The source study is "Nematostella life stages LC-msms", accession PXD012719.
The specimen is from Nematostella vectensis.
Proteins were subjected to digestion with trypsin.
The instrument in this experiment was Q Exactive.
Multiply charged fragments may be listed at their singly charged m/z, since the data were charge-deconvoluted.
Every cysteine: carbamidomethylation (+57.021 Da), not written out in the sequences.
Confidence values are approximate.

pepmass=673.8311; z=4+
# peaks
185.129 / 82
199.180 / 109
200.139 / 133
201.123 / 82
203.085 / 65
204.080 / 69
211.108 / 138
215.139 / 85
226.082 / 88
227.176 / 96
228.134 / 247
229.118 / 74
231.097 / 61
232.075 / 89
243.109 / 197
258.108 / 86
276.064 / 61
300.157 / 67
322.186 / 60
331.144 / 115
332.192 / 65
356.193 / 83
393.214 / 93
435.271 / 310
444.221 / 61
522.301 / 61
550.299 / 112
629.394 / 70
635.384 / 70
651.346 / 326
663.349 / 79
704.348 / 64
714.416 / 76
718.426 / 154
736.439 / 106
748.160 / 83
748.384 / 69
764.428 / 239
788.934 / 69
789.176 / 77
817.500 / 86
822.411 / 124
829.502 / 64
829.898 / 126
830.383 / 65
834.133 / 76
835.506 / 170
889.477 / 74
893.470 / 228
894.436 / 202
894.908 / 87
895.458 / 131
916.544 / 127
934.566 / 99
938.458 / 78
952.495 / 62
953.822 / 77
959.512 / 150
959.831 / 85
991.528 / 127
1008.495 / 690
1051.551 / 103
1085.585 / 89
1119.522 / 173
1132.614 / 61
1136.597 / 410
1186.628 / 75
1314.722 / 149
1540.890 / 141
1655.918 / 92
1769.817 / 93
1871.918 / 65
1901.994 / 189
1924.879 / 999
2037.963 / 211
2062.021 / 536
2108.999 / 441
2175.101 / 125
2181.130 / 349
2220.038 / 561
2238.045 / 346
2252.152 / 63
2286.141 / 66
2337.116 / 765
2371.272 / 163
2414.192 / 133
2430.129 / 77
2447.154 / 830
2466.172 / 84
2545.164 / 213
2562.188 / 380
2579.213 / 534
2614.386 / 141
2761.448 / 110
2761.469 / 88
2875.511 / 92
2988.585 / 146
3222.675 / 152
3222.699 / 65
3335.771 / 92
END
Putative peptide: INQVEALHEYNNMKDELTDFLR (near certain, 99%)
PTMs: none; Chemical formula: C117H182N32O39S; Matched intensity: 54%; Bond coverage: 15 of 21; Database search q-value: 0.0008; Protein match: Putative E3 ubiquitin-protein ligase UBR7 (NEMVEDRAFT_v1g114533, A7SDR6); Position in protein: 355-376
Interpreted peaks:
1924.88  y15+
2447.15  y20-H2O+
2337.12  y19+
1008.50  y8+
2220.04  y18-H2O+
2579.21  y21+
2109.00  y17+
1136.60  y9+
2562.19  y21-NH3+
2238.05  y18+
651.35  y5+
435.27  y3+
228.13  b2+
764.43  y6+
893.47  y7+
2037.96  y16+
243.11  internal NQ
1119.52  y18++
211.11  b2-NH3+
200.14  a2+
829.90  y13++
550.30  y4+
1769.82  y14-H2O+
215.14  internal LT
356.19  b3+
201.12  internal VE-CO
185.13  internal AL
229.12  internal VE
300.16  internal VEA
322.19  internal ALH